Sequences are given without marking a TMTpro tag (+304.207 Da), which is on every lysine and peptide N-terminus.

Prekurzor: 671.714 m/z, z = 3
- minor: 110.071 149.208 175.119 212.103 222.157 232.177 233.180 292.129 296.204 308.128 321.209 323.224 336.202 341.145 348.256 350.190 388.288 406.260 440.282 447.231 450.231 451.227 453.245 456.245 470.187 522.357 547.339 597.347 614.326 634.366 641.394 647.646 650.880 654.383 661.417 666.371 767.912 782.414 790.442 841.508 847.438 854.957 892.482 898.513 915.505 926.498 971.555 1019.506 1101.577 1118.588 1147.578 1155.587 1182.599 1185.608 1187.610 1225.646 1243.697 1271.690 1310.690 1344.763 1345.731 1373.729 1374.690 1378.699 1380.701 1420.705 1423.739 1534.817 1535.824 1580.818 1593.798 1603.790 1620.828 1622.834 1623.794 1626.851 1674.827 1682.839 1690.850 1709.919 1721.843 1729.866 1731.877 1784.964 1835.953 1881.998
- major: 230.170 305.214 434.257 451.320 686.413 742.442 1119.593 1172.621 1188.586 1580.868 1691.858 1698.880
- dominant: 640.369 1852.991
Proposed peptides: {"ELRPNEEVTW(kyn)K": "probable"}
Calculated mass: 2012.1188 Da; Precursor neutral mass: 2012.120 Da; Residues the ladder does not order: P4-E7
Peaks accounted for: 451.32 y1, 434.26 b1, 686.41 b3-17, 305.21 cleaved tag, 1172.62 b7, 742.44 y3, 641.39 y2, 841.51 y4, 1243.70 a8, 406.26 a1, 1155.59 b7-17, 1310.69 y8, 1271.69 b8, 547.34 b2, 790.44 y10^2

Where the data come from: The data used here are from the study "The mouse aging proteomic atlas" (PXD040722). Organism(s): Mus musculus. Experimental condition: strain: C57BL/6J; genotype: wild type; mixed in run: ages 6, 15, 24 and 30 months. Protease for the digest: trypsin. Mass spectrometer: Orbitrap Fusion Lumos.